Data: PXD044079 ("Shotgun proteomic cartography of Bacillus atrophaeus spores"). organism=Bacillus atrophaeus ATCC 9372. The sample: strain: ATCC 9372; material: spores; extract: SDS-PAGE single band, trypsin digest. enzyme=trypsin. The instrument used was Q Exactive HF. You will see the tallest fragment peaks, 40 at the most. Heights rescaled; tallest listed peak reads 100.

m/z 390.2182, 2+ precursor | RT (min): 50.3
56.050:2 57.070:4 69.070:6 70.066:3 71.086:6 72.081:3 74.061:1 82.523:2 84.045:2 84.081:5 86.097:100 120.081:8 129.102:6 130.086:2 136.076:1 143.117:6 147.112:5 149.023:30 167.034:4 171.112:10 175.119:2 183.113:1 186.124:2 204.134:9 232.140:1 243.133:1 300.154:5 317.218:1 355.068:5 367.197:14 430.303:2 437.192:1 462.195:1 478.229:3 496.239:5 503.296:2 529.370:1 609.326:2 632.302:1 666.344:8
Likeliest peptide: IGLEYGK, confident, 99%
Calculated monoisotopic mass: 778.4225 Da
Precursor mass error: -0.8 ppm
Cleavages seen: 6 of 6
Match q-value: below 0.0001
Source protein: Nucleotidyltransferase-like domain-containing protein (BATR1942_01950, A0ABM5LU24)
Position in protein: 122-128
Organism: Bacillus atrophaeus
Observed mass: 778.422 Da
Residues the ladder does not order: none
Labelled peaks:
56.050 2 unknown
57.070 4 unknown
69.070 6 unknown
70.066 3 unknown
71.086 6 unknown
72.081 3 unknown
74.061 1 unknown
82.523 2 unknown
84.045 2 E-H2O immonium
84.081 5 K-NH3 immonium
86.097 100 L/I immonium
120.081 8 unknown
129.102 6 y1-H2O
130.086 2 y1-NH3
136.076 1 Y immonium
143.117 6 a2
147.112 5 y1
149.023 30 unknown
167.034 4 unknown
171.112 10 b2
175.119 2 unknown
183.113 1 unknown
186.124 2 y2-H2O
204.134 9 y2
232.140 1 unknown
243.133 1 internal LE
300.154 5 internal GLE
317.218 1 unknown
355.068 5 unknown
367.197 14 y3
430.303 2 unknown
437.192 1 unknown
462.195 1 unknown
478.229 3 y4-H2O
496.239 5 y4
503.296 2 unknown
529.370 1 unknown
609.326 2 y5
632.302 1 unknown
666.344 8 y6